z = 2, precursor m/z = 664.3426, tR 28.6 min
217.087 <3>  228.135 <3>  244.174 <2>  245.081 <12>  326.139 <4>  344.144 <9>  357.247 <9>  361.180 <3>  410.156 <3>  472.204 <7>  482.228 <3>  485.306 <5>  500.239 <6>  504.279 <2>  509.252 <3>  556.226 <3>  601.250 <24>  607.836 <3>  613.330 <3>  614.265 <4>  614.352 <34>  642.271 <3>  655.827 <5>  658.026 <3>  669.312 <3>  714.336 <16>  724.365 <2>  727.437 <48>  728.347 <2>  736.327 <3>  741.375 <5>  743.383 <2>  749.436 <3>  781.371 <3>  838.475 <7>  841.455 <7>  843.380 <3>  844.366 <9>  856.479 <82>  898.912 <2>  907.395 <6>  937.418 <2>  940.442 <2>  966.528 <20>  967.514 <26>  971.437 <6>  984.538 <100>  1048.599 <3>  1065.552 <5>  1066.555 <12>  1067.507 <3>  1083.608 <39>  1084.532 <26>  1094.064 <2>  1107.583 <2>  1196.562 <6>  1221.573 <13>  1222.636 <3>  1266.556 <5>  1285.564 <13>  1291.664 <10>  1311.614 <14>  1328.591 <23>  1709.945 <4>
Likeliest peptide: DEVQELEQLPK
Confidence in the match: 0.99
Monoisotopic mass: 1326.6667 Da; Precursor mass error: +3.0 ppm; Matched intensity: 71%; Backbone bonds with an ion: 8 of 10; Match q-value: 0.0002; Precursor neutral mass: 1326.671 Da; Cleavage: one end was not made by the enzyme; Residues whose order the peaks leave open: D1-E2, P10-K11
Explained peaks: y8 (984.538), y7 (856.479), y6 (727.437), y9 (1083.608), y5 (614.352), y8-NH3 (967.514), b9 (1084.532), b5 (601.250), y8-H2O (966.528), b6 (714.336), b2 (245.081), b3 (344.144), y3 (357.247), b4 (472.204), y7-H2O (838.475), b8 (971.437), internal QELE (500.239), y4 (485.306), precursor-NH3^2 (655.827), b3-H2O (326.139), b9-NH3 (1067.507), b7 (843.380), internal VQ (228.135)

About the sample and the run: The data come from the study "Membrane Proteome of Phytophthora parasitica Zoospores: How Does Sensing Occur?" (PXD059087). The specimen is from Phytophthora nicotianae. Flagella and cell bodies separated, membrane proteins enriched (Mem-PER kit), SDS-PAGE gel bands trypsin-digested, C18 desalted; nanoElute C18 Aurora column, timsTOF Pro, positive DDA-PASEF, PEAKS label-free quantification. Recorded for this sample: material: zoospore flagella membrane fraction; time: zoospore stage; medium: V8 liquid medium, then 2% water agar for 7 days, zoospores released in water; extract: membrane-enriched (Mem-PER), SDS-PAGE gel band in-gel tryptic digest. Protease for the digest: trypsin. Data acquired on timsTOF Pro.